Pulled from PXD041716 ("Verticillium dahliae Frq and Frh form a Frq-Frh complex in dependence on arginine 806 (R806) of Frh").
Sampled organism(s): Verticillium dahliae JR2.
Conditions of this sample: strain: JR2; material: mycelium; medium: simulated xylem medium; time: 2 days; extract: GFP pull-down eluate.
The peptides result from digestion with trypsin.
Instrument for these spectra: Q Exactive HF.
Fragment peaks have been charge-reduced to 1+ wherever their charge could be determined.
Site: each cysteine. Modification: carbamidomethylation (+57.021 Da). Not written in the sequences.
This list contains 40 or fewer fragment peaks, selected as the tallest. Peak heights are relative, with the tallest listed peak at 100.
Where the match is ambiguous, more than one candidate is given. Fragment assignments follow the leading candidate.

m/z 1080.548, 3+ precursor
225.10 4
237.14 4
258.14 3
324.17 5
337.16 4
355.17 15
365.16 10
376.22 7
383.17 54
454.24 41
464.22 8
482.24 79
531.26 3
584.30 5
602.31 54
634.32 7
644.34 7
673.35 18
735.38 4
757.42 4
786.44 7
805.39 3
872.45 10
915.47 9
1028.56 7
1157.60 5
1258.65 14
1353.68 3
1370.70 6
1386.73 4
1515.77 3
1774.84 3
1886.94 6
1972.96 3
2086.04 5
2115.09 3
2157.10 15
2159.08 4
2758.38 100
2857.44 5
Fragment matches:
SH internal 225.10
HV internal 237.14
y2-NH3 258.14
SHV internal 324.17
a4 355.17
b4-H2O 365.16
y3 376.22
b4 383.17
a5 454.24
b5-H2O 464.22
b5 482.24
PGVYN internal 531.26
y5-H2O 584.30
y5 602.31
PGVYNI internal 644.34
y6 673.35
b8 735.38
y7 786.44
y8 915.47
y9 1028.56
y10 1157.60
y11 1258.65
b13 1353.68
y24-H2O²⁺ 1370.70
y12 1386.73
y13 1515.77
y16 1886.94
y18 2115.09
y24 2758.38
y25 2857.44
Proposed peptide: ASSHVPGVYNILDLEEEKTEIELAPETQK
ID confidence: secure
Next best: none close
Theoretical neutral mass: 3238.6245 Da; Intensity explained: 90%; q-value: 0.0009; Protein match: DUF6699 domain-containing protein (BJF96_g31, A0A2J8EHD7); Residues: 28-56; Species: Verticillium dahliae; Neutral mass: 3238.622 Da; Residues the ladder does not order: A1-H4, P6-V8, Y9-I11, L12-D13, L14-E16, P25-E26, T27-K29